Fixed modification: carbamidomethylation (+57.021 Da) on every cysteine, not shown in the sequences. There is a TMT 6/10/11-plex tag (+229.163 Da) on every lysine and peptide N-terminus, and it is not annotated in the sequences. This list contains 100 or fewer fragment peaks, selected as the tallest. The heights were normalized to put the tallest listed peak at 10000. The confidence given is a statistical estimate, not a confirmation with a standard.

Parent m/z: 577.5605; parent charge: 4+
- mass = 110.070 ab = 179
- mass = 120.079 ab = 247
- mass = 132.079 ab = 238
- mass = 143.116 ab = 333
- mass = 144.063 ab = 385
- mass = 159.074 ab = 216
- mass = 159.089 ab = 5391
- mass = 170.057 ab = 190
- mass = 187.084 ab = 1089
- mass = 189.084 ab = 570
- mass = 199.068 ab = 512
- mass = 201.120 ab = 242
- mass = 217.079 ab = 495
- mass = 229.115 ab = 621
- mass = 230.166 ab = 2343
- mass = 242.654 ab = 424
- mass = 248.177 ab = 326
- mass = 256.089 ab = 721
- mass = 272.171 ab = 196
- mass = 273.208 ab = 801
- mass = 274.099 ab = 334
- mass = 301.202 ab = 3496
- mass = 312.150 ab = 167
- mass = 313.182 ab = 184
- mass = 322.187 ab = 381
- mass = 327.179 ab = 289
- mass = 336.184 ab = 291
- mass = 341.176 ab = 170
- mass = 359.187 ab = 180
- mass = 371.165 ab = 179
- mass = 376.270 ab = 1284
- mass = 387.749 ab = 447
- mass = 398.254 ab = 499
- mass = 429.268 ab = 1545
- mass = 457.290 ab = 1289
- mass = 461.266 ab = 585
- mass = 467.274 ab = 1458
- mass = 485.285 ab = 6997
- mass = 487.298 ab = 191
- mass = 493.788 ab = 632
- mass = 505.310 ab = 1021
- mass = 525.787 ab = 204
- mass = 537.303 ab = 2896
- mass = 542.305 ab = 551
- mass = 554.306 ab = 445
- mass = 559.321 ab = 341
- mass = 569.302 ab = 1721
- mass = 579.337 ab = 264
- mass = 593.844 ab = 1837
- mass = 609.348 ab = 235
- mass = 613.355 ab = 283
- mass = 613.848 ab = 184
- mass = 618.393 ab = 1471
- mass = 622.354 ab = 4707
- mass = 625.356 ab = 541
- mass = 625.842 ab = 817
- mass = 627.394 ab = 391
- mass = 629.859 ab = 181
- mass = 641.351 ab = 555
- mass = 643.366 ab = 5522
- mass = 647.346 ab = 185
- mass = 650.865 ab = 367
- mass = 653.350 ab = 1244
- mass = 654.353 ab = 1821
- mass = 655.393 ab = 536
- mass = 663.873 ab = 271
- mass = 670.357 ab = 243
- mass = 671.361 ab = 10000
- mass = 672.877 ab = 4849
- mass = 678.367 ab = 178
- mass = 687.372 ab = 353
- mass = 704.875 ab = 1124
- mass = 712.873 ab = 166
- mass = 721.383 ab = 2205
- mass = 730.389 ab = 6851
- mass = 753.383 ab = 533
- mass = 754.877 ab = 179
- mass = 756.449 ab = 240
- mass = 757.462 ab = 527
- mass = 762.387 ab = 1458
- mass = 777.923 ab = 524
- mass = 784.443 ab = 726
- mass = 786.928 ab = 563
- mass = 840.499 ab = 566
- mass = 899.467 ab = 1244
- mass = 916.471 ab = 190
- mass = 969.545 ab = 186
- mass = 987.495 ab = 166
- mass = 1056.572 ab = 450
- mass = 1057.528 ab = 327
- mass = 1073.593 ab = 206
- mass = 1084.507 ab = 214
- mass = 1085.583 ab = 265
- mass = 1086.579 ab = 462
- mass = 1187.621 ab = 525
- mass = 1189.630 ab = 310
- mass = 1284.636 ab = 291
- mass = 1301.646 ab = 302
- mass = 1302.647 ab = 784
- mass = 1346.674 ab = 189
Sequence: APSWIDTGLSEM[Oxidation]RLEK
Posterior probability: 99%
Elemental formula: C96[13C]8H169N23[15N]2O31S | Calculated monoisotopic mass: 2306.2346 Da | Backbone bonds with an ion: 15 of 15 | Protein's organism: Mus musculus | Observed mass: 2306.213 Da | Stretches of unproven order: none
Explained peaks: internal TG (159.074) | immonium W (159.089) | internal DT-CO (189.084) | internal DT-H2O (199.068) | internal LS (201.120) | internal DT (217.079) | internal ID (229.115) | tag ion (230.166) | internal DTG-H2O (256.089) | a1 (273.208) | internal DTG (274.099) | b1 (301.202) | internal TGLS (359.187) | internal PSW (371.165) | y1 (376.270) | y4++ (387.749) | b2 (398.254) | y5-CH4SO++ (429.268) | a3 (457.290) | y5++ (461.266) | b3-H2O (467.274) | b3 (485.285) | y2-H2O (487.298) | y6-CH4SO++ (493.788) | y2 (505.310) | y6++ (525.787) | y7-CH4SO++ (537.303) | y7++ (569.302) | y8-CH4SO++ (593.844) | y3 (618.393) | y9-CH4SO++ (622.354) | y8++ (625.842) | a4 (643.366) | b4-H2O (653.350) | y9++ (654.353) | b4 (671.361) | y10-CH4SO++ (672.877) | y10++ (704.875) | y11-CH4SO++ (730.389) | y11-H2O++ (753.383) | a5 (756.449) | y4-NH3 (757.462) | y11++ (762.387) | b5 (784.443) | b6 (899.467) | b8 (1057.528) | y7-CH4SO (1073.593)

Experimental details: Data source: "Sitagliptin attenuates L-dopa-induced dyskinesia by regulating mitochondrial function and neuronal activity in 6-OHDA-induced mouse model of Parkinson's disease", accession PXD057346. Sample species: Mus musculus. The sample: run type: fraction series; material: striatum; mixed conditions: vehicle + L-dopa and sitagliptin + L-dopa; fraction: fraction 03. Protease used: trypsin. Mass spectrometer: Orbitrap Exploris 240. Fragmentation method: HCD.